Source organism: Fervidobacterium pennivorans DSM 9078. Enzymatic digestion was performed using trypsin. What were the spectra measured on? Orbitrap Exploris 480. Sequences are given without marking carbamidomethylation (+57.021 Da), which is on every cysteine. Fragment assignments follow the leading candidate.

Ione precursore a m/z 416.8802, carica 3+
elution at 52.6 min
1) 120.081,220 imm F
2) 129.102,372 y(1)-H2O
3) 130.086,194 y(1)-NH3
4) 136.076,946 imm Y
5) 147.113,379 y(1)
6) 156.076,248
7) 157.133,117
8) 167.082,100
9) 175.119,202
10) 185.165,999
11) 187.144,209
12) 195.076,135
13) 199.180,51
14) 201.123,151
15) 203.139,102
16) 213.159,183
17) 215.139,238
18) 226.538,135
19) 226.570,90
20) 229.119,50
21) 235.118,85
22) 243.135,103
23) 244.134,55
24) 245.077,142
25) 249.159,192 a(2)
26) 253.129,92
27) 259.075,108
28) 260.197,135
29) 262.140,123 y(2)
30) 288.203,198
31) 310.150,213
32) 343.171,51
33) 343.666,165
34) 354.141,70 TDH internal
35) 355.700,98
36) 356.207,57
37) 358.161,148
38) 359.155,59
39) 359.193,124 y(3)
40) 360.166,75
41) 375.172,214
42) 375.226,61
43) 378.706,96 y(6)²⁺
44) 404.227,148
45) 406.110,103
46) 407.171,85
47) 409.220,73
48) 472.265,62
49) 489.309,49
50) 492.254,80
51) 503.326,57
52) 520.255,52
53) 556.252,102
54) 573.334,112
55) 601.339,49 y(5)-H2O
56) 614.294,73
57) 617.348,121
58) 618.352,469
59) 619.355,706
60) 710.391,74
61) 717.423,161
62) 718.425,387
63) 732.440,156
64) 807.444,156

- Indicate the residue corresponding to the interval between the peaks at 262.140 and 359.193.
  Subtraction gives 97.053, which matches the residue mass of proline (P) (97.053).

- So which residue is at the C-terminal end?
  It is lysine (K).

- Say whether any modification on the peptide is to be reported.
  Nope.

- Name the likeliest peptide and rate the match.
  YITDHFLPDK
How sure: confident, 99%
Alternative assignments: n/a

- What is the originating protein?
  ATPase with chaperone activity, ATP-binding subunit (Ferpe_0424, H9UAM1), residues 388 to 397.